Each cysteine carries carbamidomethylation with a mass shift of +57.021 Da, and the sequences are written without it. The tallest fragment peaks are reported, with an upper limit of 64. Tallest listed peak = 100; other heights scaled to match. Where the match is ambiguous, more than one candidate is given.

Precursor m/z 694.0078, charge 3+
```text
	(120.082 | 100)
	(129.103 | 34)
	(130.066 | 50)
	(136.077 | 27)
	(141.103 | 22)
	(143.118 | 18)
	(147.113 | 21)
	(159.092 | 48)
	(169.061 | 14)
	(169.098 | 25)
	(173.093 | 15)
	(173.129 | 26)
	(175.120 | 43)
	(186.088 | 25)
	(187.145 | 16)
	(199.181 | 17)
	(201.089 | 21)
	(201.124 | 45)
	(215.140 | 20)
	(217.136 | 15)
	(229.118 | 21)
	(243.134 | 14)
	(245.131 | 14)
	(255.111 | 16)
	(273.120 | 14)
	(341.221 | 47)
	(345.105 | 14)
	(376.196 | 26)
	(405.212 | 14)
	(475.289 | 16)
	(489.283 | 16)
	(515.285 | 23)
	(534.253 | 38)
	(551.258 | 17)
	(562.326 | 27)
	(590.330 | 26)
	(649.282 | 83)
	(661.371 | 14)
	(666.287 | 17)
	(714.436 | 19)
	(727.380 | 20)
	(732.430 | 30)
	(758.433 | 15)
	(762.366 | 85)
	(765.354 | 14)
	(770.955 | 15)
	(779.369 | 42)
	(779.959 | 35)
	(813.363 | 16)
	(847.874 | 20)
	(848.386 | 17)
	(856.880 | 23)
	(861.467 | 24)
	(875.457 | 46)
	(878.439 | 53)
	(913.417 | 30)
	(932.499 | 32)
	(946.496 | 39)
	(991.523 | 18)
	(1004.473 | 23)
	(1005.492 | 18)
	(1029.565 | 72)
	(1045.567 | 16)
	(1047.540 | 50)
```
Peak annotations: 175.12: y1 +R, 405.21: y3 +TE, 534.25: y4 +E, 649.28: y5 +D, 762.37: y6 +I, 875.46: y7 +L, 946.50: y8 +A, 1047.54: y9 +T, 186.09: b2 +AN, 273.12: b3 +S, 169.06: b2-NH3, 255.11: b3-H2O, 120.08: imm(F), 159.09: imm(W)
Candidate peptides:
1) ANSLEFNAWTALIDETER, firm
Modified residues: none
Error: +5.1 ppm
Share of listed intensity explained: 34%
Backbone bonds with an ion: 10 of 17
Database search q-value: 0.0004
Order not fixed by the main ion series: A1-N2, L4-W9, T16-E17

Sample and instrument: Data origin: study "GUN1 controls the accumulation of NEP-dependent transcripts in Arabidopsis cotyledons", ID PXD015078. Sample: Arabidopsis thaliana. Soluble protein extracts from 6-day-old seedlings grown on plates with or without the plastid translation inhibitor lincomycin were analysed by DDA proteomics to find chloroplast transit peptide fragments. Wild type and gun1 mutants were compared; the runs here are wild type (Col-0) only. The proteins underwent trypsin digestion. Run on Q Exactive.